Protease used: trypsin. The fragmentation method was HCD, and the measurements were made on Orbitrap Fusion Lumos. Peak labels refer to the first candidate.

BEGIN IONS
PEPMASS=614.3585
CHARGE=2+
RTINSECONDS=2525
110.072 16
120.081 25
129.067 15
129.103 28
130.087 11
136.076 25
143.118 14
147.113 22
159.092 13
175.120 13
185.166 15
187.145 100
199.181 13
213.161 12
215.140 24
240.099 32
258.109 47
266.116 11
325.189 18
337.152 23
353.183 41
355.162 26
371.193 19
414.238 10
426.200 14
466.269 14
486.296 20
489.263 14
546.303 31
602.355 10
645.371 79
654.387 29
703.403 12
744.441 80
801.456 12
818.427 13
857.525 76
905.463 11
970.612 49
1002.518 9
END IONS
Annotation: 175.12 [y1], 185.17 [internal LV-CO], 213.16 [internal LV], 240.10 [b2-H2O], 258.11 [b2], 353.18 [b3-H2O], 371.19 [b3], 414.24 [internal VNLS], 466.27 [b4-H2O], 546.30 [y5], 645.37 [y6], 744.44 [y7], 857.53 [y8], 970.61 [y9]
ID: EQILVVNLSGR - confident, 99%
Chemical formula: C53H94N16O17; Mass error: +3.4 ppm; Observed mass: 1226.702 Da; Stretches of unproven order: E1-Q2, N7-G10